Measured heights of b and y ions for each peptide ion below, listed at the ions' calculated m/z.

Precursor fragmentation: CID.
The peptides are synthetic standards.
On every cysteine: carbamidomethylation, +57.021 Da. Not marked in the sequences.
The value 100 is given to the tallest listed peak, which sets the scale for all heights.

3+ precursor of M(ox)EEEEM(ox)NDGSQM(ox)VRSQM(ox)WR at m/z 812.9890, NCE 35
277.085	14	b2
361.198	2	y2
362.166	1	y5++
406.128	24	b3
440.216	16	y6++
489.751	8	y7++
508.234	3	y3
535.170	19	b4
563.268	16	y8++
627.298	20	y9++
636.292	3	y4
664.213	16	b5
699.324	100	y11++
723.324	7	y5
756.838	41	y12++
813.859	1	y13++
857.821	3	b14++
879.425	3	y6
887.377	86	y14++
901.337	1	b15++
925.291	7	b7
965.367	1	b16++
978.494	1	y7
1040.318	30	b8
1097.340	2	b9
1125.529	1	y8
1131.924	2	b18++
1184.372	2	b10
1312.430	2	b11
1397.641	1	y11
1459.466	1	b12
1558.534	2	b13
1929.726	1	b16

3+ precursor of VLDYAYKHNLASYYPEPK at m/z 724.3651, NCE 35
213.160	5	b2
244.166	14	y2
317.166	1	y5++
328.187	9	b3
373.208	4	y3
427.226	4	b7++
442.213	6	y7++
470.261	9	y4
491.250	13	b4
534.274	5	y9++
552.777	11	b9++
562.287	9	b5
591.295	9	y10++
609.319	44	b10++
633.324	18	y5
644.838	31	b11++
659.825	9	y11++
688.354	25	b12++
769.886	7	b13++
796.388	14	y6
805.404	21	y13++
840.923	17	y14++
851.417	11	b14++
853.445	3	b7
883.420	46	y7
922.454	30	y15++
954.457	31	y8
964.465	47	b16++
979.968	100	y16++
990.504	2	b8
1012.991	5	b17++
1067.541	8	y9
1104.547	2	b9
1181.584	4	y10
1217.631	1	b10
1288.668	1	b11
1318.643	3	y11
1538.764	1	b13
1609.801	1	y13
1701.827	1	b14

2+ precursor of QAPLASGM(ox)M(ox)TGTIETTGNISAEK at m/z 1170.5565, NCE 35
347.193	1	y3
410.240	1	b4
434.225	8	y4
481.277	1	b5
547.309	2	y5
568.309	1	b6
625.330	1	b7
632.325	1	y12++
661.352	2	y6
711.360	1	y14++
718.373	10	y7
772.366	1	b8
819.421	11	y8
858.395	1	y16++
886.906	1	y17++
919.401	1	b9
920.468	18	y9
930.422	5	y18++
965.940	11	y19++
1020.449	2	b10
1022.482	1	y20++
1049.511	28	y10
1071.009	100	y21++
1077.470	1	b11
1106.527	20	y22++
1162.595	6	y11
1178.518	1	b12
1263.643	4	y12
1291.602	5	b13
1320.664	10	y13
1420.645	3	b14
1421.712	7	y14
1521.692	2	b15
1568.747	4	y15
1622.740	1	b16
1679.761	1	b17
1715.783	2	y16
1772.804	6	y17
1793.804	1	b18
1859.836	8	y18
1906.889	3	b19
1930.873	3	y19
1993.921	1	b20

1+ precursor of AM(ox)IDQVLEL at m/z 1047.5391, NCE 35
332.164	1	b3
374.229	1	y3
447.191	4	b4
473.297	1	y4
575.249	5	b5
601.356	2	y5
674.318	36	b6
716.383	5	y6
787.402	46	b7
829.467	3	y7
916.444	100	b8